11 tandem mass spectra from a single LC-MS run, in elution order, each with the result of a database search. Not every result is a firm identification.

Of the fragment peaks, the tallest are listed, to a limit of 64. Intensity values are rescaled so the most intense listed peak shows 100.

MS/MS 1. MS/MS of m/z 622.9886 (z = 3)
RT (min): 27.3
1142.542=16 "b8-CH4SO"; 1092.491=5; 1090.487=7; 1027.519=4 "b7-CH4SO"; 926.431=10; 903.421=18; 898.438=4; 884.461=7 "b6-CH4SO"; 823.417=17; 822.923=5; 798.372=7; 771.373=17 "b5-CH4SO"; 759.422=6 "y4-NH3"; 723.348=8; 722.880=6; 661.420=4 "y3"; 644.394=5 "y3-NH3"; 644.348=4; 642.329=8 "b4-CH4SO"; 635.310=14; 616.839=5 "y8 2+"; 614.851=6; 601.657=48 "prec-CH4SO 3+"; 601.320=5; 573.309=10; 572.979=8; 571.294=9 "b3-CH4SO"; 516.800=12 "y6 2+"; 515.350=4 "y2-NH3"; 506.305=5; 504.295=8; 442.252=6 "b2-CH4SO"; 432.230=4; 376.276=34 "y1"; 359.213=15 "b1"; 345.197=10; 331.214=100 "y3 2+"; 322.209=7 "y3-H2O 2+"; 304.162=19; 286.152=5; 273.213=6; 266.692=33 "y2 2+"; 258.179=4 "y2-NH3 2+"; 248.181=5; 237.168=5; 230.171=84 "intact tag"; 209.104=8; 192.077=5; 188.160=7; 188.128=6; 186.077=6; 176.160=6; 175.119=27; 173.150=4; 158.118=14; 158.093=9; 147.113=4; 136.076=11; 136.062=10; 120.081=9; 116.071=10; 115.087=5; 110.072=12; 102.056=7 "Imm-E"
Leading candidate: (+229.16)-EM(+15.99)EAELE(+14.02)DERK(+229.16), probability 0.80; (+229.16)-EM(+15.99)EAE(+14.02)LEDERK(+229.16), probability 0.05; none of these, probability 0.15
Localization is not certain.

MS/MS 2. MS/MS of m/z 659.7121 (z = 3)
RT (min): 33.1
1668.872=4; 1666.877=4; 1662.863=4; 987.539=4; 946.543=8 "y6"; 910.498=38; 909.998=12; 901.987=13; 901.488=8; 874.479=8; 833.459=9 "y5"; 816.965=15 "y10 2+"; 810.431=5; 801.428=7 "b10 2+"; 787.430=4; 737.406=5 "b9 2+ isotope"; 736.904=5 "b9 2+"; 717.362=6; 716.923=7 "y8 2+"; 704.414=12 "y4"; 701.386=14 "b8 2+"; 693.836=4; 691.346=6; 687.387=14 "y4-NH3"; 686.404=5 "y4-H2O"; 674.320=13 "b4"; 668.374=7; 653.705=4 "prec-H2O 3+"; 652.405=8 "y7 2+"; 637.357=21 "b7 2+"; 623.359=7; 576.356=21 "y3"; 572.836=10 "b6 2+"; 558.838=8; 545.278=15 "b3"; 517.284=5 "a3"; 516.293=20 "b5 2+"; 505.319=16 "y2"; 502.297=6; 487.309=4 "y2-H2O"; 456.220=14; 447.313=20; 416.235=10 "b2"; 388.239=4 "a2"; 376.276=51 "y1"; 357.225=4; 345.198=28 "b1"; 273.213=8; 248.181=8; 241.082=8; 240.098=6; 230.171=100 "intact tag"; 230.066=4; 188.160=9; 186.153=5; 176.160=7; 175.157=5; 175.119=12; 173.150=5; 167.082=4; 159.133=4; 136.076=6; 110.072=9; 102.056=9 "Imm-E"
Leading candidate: (+229.16)-DAQ(+0.98)EK(+229.16)LEQAEK(+229.16), probability 0.99
Modified residues: a TMT 6/10/11-plex tag on the N-terminus, deamidation on Q3, a TMT 6/10/11-plex tag on K5 and a TMT 6/10/11-plex tag on K11; Formula: C77[13C]12H148N17[15N]3O29; Explained intensity: 61%; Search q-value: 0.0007

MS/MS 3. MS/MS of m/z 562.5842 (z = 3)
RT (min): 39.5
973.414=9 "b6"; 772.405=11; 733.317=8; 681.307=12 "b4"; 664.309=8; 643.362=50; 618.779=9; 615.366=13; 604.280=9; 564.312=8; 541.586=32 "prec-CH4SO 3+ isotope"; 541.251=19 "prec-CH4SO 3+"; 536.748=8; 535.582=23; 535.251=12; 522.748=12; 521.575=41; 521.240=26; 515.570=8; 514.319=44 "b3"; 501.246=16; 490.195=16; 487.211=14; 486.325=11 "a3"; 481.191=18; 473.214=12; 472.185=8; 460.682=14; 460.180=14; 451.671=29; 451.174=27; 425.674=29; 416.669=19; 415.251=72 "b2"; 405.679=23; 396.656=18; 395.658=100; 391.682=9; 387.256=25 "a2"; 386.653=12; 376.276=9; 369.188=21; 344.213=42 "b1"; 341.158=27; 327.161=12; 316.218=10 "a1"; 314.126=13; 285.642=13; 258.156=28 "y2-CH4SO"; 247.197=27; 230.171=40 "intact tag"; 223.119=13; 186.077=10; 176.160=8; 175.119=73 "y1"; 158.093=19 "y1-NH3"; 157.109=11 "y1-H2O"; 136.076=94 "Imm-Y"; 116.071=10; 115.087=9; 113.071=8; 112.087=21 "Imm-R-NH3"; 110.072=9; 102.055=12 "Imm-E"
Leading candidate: (+229.16)-NAVEEYVYEM(+15.99)R plus a calcium ion in place of two protons (+37.947 Da), site not determined, probability 0.90

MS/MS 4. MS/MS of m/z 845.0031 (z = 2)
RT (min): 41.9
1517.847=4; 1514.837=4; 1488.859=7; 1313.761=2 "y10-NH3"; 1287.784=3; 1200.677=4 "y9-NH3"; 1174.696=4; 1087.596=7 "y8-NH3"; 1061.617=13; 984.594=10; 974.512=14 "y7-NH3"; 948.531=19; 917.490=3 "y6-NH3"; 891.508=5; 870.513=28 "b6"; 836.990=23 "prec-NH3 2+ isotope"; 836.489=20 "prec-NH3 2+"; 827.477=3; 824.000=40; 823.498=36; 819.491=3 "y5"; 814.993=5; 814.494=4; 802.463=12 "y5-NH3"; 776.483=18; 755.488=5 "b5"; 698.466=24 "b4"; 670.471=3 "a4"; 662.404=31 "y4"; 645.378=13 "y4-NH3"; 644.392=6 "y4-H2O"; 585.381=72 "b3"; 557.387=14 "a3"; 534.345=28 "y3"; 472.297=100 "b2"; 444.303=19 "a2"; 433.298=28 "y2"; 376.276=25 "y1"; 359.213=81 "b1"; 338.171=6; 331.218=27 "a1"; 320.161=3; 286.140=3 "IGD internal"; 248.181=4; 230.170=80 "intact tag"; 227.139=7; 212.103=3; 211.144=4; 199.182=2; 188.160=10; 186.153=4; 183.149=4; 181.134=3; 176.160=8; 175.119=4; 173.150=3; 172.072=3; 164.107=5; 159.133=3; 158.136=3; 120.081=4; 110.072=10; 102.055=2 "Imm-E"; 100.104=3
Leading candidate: (+229.16)-ELIIGDR(+0.98)QTGK(+229.16), probability 0.90
Modified residues: a TMT 6/10/11-plex tag on the N-terminus, citrullination on R7 and a TMT 6/10/11-plex tag on K11; Formula: C68[13C]8H131N17[15N]2O23; Explained intensity: 71%; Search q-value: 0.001

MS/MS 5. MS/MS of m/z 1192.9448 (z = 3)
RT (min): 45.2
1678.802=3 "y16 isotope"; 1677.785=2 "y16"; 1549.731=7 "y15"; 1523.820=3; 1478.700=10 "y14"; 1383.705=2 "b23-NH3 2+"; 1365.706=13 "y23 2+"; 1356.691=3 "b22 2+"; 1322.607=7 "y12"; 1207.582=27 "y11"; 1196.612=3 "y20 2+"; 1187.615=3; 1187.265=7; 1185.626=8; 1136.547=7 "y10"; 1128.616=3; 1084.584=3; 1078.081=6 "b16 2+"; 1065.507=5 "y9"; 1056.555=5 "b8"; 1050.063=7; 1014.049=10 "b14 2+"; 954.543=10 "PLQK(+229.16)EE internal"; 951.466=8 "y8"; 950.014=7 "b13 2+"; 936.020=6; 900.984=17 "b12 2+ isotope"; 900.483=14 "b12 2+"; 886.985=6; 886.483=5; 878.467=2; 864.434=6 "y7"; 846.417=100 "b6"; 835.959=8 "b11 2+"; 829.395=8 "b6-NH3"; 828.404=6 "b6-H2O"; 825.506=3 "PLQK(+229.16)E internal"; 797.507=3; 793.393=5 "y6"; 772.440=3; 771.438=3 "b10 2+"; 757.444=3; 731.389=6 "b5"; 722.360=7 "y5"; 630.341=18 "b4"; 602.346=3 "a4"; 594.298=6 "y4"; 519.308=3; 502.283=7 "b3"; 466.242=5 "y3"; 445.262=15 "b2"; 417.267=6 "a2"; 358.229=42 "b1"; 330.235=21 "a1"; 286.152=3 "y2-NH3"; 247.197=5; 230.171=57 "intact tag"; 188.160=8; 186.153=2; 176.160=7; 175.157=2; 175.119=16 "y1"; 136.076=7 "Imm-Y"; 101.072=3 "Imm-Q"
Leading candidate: (+229.16)-QSGQTDPLQK(+229.16)EEVQAGVDAANSAAQQYQR with an M+1 precursor, probability 0.99
Modified residues: a TMT 6/10/11-plex tag on the N-terminus and a TMT 6/10/11-plex tag on K10; Formula: C144[13C]8H245N43[15N]2O54; Explained intensity: 86%; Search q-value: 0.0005

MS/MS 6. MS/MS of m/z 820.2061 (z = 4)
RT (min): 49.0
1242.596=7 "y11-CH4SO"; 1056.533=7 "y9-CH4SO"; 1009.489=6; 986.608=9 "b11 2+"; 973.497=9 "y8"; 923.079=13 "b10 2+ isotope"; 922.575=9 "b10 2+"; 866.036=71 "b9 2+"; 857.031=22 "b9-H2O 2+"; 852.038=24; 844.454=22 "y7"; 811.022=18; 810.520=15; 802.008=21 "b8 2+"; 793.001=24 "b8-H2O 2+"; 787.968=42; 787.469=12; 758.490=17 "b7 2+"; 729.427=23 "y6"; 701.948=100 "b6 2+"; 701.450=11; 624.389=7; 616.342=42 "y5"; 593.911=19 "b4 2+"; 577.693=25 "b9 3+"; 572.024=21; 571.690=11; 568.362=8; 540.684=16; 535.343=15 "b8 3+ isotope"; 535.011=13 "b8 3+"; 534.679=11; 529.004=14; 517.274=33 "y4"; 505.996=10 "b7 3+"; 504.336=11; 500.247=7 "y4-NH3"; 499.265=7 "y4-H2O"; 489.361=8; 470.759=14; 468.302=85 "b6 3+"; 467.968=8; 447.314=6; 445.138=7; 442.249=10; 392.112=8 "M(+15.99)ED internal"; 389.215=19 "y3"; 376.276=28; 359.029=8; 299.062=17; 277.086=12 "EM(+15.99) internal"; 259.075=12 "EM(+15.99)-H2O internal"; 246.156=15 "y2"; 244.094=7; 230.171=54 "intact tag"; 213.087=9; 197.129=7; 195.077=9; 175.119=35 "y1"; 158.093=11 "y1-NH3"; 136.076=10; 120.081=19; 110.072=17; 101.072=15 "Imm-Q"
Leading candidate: (+229.16)-K(+229.16)K(+229.16)LETDISQIQGEM(+15.99)EDIVQE(+14.02)AR, probability 0.90
Modified residues: a TMT 6/10/11-plex tag on the N-terminus, a TMT 6/10/11-plex tag on K1, a TMT 6/10/11-plex tag on K2, oxidation on M14 and methylation on E20; Formula: C132[13C]12H244N33[15N]3O47S; Explained intensity: 66%; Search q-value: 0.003

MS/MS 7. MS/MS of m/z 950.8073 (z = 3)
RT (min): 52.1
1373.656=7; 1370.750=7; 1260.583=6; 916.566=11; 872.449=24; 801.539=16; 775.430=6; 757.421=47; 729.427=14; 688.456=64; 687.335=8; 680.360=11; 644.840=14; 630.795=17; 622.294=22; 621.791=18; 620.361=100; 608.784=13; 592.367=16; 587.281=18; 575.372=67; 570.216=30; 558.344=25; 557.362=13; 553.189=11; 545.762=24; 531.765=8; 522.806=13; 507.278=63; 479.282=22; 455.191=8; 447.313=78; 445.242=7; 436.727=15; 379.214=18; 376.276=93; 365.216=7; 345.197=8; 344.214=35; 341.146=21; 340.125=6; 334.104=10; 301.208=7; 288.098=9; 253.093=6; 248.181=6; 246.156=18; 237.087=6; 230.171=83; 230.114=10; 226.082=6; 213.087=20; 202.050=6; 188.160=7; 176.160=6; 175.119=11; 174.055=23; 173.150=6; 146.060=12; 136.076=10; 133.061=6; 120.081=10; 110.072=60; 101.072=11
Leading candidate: unassigned

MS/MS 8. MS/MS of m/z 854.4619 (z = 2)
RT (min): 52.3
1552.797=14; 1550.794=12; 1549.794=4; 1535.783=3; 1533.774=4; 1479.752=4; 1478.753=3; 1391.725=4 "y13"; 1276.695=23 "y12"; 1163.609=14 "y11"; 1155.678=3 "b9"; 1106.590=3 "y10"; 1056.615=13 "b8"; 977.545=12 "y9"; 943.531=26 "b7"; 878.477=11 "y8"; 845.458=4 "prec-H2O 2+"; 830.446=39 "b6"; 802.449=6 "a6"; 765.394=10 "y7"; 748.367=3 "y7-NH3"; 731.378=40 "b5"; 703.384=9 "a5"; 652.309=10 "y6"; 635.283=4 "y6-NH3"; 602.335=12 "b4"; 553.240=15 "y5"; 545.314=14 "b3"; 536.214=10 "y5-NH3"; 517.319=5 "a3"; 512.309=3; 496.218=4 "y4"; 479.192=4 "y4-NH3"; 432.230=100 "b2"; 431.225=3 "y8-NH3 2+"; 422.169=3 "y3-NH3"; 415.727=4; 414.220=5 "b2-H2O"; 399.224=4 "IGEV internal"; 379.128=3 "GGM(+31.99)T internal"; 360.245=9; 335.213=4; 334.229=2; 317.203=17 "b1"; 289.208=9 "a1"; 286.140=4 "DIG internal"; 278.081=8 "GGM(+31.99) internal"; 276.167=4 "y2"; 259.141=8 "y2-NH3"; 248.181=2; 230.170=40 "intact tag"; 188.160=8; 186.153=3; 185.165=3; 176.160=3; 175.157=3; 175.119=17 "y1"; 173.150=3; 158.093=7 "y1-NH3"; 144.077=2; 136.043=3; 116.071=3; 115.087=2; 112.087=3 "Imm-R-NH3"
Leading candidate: (+229.16)-SDIGEVILVGGM(+31.99)TR, probability 0.90
Modified residues: a TMT 6/10/11-plex tag on the N-terminus and dioxidation on M12; Formula: C69[13C]4H127N18[15N]O25S; Explained intensity: 84%; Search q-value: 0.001

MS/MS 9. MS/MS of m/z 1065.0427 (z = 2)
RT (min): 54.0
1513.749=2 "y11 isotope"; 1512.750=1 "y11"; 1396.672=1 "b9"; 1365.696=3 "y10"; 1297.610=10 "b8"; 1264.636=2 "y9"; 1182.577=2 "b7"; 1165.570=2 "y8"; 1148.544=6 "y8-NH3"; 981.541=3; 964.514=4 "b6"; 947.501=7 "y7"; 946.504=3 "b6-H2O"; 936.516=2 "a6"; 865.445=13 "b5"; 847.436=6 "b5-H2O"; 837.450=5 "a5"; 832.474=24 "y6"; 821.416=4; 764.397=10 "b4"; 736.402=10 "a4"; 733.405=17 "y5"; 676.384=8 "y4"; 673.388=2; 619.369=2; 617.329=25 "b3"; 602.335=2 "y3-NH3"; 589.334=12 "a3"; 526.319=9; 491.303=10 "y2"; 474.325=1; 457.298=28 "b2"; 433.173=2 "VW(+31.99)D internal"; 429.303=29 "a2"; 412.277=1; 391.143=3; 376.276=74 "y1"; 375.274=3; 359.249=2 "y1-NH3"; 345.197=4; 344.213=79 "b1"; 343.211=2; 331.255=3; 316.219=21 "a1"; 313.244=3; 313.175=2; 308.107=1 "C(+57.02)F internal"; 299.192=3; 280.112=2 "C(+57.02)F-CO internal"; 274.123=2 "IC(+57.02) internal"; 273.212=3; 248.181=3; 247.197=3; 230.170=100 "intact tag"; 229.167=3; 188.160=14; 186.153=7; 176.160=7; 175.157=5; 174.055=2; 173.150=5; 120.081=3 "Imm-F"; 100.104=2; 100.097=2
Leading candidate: (+229.16)-NIC(+57.02)FTVW(+31.99)DVGGQDK(+229.16), probability 0.90
Modified residues: a TMT 6/10/11-plex tag on the N-terminus, carbamidomethylation on C3, dioxidation on W7 and a TMT 6/10/11-plex tag on K14; Formula: C88[13C]8H147N21[15N]2O29S; Explained intensity: 84%; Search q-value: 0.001

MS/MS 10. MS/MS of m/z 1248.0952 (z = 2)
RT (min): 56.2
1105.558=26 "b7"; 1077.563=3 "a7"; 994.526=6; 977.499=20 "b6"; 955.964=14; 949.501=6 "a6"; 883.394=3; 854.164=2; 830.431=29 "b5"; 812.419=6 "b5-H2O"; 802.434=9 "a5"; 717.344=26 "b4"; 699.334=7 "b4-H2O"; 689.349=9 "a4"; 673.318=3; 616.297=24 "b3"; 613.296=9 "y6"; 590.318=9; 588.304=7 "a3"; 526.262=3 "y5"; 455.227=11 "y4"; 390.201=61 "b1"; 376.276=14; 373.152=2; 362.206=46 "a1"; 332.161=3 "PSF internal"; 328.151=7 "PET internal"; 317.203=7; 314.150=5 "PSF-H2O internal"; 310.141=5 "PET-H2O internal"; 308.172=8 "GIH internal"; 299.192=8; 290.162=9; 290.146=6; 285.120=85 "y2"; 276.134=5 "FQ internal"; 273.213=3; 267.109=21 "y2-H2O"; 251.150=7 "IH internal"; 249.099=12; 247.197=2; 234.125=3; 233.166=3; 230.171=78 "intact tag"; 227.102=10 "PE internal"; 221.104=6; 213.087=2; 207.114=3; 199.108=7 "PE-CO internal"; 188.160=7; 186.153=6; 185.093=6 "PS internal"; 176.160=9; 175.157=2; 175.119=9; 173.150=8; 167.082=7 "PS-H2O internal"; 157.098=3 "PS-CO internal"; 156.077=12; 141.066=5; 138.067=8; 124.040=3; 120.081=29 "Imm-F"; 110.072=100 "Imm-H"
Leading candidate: (+229.16)-C(+57.02)PETLFQPSFIGM(+15.99)ESAGIHE, probability 0.90; (+229.16)-C(+57.02)PETLFQP(+15.99)SFIGMESAGIHE, probability 0.05
Localization is not certain.
Modified residues: a TMT 6/10/11-plex tag on the N-terminus, carbamidomethylation on C1 and oxidation on M13; Formula: C107[13C]4H168N25[15N]O35S2; Explained intensity: 79%; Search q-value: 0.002

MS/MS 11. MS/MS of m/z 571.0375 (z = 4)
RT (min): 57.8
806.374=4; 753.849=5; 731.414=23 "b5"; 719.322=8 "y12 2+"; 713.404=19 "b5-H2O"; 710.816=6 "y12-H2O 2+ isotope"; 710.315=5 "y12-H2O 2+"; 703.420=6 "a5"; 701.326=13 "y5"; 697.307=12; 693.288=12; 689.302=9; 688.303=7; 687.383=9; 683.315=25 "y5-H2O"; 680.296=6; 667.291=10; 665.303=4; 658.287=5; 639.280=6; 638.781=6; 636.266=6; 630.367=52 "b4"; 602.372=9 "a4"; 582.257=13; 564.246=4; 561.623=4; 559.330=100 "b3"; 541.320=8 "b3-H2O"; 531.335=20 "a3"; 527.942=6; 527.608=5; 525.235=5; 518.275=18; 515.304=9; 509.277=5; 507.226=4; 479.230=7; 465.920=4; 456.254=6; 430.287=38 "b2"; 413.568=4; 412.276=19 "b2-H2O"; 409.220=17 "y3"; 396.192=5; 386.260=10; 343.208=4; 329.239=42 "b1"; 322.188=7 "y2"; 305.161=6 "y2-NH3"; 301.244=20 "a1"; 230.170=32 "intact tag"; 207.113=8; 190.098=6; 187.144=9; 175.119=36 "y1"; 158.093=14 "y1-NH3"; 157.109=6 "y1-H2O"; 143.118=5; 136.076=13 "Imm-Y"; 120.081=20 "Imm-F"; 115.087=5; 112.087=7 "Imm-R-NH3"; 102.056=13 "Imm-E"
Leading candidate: (+229.16)-VTEATITGLIQGEEYSFR with a calcium ion in place of two protons (+37.947 Da); the site is not settled, probability 0.90

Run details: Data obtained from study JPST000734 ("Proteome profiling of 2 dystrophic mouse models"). The sample derives from Mus musculus. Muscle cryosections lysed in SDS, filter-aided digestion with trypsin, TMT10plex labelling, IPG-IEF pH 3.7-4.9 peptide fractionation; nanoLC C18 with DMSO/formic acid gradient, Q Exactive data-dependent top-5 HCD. Experimental condition: strain: C57BL/6 background; material: tibialis anterior muscle; health: mixed: healthy and Duchenne muscular dystrophy models; multiplexed genotypes: wild type, mdx, mdx52 (3 mice each); fraction: IEF fraction 33. Protease for the digest: trypsin. The measurements used Q Exactive as the mass spectrometer and HCD for fragmentation.